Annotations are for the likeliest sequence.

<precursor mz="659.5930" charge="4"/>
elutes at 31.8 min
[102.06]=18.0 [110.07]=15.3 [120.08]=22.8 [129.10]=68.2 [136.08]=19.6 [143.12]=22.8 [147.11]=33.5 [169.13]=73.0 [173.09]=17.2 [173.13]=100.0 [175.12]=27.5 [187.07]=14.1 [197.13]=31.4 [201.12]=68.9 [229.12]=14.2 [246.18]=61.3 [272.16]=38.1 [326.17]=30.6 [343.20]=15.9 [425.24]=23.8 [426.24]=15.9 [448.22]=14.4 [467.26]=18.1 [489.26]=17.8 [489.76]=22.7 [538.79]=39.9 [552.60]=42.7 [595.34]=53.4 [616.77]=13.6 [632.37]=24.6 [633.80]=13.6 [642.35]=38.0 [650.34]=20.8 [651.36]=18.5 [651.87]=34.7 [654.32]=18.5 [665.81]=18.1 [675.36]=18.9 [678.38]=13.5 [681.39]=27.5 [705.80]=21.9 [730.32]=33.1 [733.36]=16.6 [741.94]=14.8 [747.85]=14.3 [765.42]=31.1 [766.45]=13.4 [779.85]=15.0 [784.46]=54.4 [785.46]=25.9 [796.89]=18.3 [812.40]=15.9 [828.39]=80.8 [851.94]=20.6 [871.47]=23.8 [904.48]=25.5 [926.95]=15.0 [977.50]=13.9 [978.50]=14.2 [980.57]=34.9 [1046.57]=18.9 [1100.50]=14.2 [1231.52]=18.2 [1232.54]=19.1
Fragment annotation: 147.11 y1 +K | 246.18 y2 +V | 675.36 y6 | 1100.50 y9 +DM(+15.99)Y | 1231.52 y10 +M | 665.81 y11++ +V | 730.32 y12++ +E | 779.85 y13++ +V | 828.39 y14++ +P | 552.60 y14+++ | 812.40 y22+++ | 201.12 b2 +SL | 272.16 b3 +A | 343.20 b4 +A | 784.46 b8 | 980.57 b10 +PV | 129.10 y1-H2O | 633.80 y11-CH4SO++ | 766.45 b8-H2O | 173.13 a2 | 326.17 int EPV | 425.24 int VPVE | 426.24 int AKEP | 102.06 imm(E) | 136.08 imm(Y) | 1232.54 y10 isotope
First choice: SLAALAKEPVPVEVMDM(+15.99)YGEKDVK
How sure: 90%
Also possible: SLAALAKEPVPVEVM(+15.99)DMYGEKDVK 5%
Modified residues: oxidation on M17
Theoretical neutral mass: 2634.3285 Da
Precursor mass error: +5.5 ppm
Intensity explained: 50%
Cleavages seen: 13 of 23
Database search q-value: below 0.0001
Protein match: Malate dehydrogenase (C3Y92_04735, A0A4P6HIF0)
Location: 348-371

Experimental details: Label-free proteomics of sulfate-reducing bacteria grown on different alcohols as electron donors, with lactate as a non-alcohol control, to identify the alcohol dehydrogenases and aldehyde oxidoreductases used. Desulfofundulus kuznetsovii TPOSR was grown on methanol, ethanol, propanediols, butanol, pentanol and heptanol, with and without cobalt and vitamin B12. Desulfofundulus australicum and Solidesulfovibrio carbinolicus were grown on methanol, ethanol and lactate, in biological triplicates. The sample: material: cells; genotype: wild type; treatment: electron donor: methanol; dose: 20 mM; medium: sulfate basal medium with cobalt and vitamin B12; time: mid-exponential phase. Peptides were generated by digestion with trypsin. The peptide ions were fragmented by HCD; the mass spectrometer was Orbitrap Exploris 480.